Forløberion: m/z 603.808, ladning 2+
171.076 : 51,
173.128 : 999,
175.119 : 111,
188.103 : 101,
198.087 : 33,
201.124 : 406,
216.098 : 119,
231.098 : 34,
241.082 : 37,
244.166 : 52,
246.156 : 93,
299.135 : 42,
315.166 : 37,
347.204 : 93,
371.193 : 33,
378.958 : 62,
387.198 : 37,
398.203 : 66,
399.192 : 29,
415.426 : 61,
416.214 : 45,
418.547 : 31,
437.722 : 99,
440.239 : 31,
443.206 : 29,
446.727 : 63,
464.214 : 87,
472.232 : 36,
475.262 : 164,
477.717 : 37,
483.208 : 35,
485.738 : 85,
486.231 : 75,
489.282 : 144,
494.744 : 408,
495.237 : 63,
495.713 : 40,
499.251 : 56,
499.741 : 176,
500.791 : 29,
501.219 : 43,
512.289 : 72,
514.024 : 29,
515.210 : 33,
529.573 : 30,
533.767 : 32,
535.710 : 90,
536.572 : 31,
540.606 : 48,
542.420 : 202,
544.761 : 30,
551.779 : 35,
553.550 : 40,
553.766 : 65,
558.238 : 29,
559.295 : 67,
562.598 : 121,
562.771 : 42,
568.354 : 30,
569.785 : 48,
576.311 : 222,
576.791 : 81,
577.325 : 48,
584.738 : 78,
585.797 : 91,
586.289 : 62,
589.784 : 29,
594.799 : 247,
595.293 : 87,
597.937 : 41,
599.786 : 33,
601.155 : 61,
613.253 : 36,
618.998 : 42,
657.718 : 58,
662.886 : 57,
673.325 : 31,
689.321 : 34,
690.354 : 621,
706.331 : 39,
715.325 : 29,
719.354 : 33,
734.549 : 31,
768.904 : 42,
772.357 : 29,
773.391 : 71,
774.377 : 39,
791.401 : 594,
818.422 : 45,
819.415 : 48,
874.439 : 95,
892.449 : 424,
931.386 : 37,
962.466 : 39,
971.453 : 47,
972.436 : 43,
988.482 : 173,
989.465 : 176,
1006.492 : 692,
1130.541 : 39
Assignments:
y1 +R: 175.119
y2 +A: 246.156
y3 +T: 347.204
y4 +Q: 475.262
y5 +T: 576.311
y6 +N: 690.354
y7 +T: 791.401
y8 +T: 892.449
y8++: 446.727
y9 +N: 1006.492
b2 +SL: 201.124
b3 +N: 315.166
b4 +T: 416.214
y6-NH3: 673.325
y7-H2O: 773.391
y7-NH3: 774.377
y7-H2O++: 387.198
y8-H2O: 874.439
y8-H2O++: 437.722
y9-H2O: 988.482
y9-NH3: 989.465
y9-H2O++: 494.744
y9-NH3++: 495.237
y10-NH3++: 551.779
b4-H2O: 398.203
b4-NH3: 399.192
b5-H2O: 499.251
b7-NH3: 715.325
a2: 173.128
precursor-H2O++: 594.799
precursor-NH3++: 595.293
int(NT-CO): 188.103
int(NT-H2O): 198.087
int(NT): 216.098
Ranking:
1. SLNTTNTQTAR - firm, 99%
Chemical formula: C47H83N17O20
Cleavages seen: 9 of 10
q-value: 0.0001
Species: Toxoplasma gondii
Neutral mass: 1205.601 Da
Order not shown by the fragments: S1-L2

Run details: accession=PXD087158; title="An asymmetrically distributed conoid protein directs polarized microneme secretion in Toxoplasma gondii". Sample species: Toxoplasma gondii ME49. Experimental condition: extract: streptavidin enrichment of biotinylated proteins, in-gel tryptic digest. Peptides were produced with trypsin as the protease.